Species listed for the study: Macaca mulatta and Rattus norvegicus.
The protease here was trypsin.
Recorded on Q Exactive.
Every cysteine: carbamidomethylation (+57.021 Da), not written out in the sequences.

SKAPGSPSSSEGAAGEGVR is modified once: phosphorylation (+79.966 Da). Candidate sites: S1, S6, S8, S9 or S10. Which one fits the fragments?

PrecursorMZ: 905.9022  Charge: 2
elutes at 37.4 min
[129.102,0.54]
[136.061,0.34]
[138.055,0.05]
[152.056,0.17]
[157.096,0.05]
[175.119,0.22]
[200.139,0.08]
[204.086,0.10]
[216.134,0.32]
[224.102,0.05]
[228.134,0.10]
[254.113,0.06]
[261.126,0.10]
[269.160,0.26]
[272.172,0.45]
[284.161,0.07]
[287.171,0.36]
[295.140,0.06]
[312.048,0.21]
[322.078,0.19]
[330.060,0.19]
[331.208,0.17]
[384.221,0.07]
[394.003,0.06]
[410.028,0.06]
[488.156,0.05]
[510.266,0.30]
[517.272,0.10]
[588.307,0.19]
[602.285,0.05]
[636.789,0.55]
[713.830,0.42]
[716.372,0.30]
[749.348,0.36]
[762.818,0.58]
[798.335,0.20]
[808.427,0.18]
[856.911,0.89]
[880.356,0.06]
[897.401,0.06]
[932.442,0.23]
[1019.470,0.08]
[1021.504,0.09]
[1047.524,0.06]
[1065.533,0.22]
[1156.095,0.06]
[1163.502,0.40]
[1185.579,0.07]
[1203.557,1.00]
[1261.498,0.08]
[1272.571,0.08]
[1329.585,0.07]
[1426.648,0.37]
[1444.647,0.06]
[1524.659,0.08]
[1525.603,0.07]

The location is S6: SKAPGS(+79.97)PSSSEGAAGEGVR. There is a fit between y13++ at 602.285 and y13+ at 1203.557 and S6, and none between y13++ at 602.285 and y13+ at 1203.557 and S8. The fragment evidence, y13++ at 602.285, y11+ at 1019.470 and y13+ at 1203.557, agrees with S6 but not with S9. A fit to y10+ at 932.442, y11+ at 1019.470 and y13+ at 1203.557 is obtained with S6 and not with S10.

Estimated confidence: 99%
Matched peaks: 129.102 internal-GV-CO, 157.096 internal-GV, 175.119 y1+, 200.139 internal-KA, 216.134 b2+, 269.160 b3-H2O+, 287.171 b3+, 322.078 internal-PGS(+79.97), 331.208 y3+, 384.221 b4+, 510.266 b6-H3PO4+, 517.272 y5+, 588.307 y6+, 602.285 y13++, 636.789 y14-H3PO4++, 713.830 y16-H3PO4++, 716.372 y8+, 749.348 y17-H3PO4++, 762.818 y16++, 798.335 y17++, 856.911 precursor-H3PO4++, 897.401 precursor-NH3++, 932.442 y10+, 1019.470 y11+, 1203.557 y13+, 1272.571 y14-H3PO4+, 1329.585 y15-H3PO4+, 1426.648 y16-H3PO4+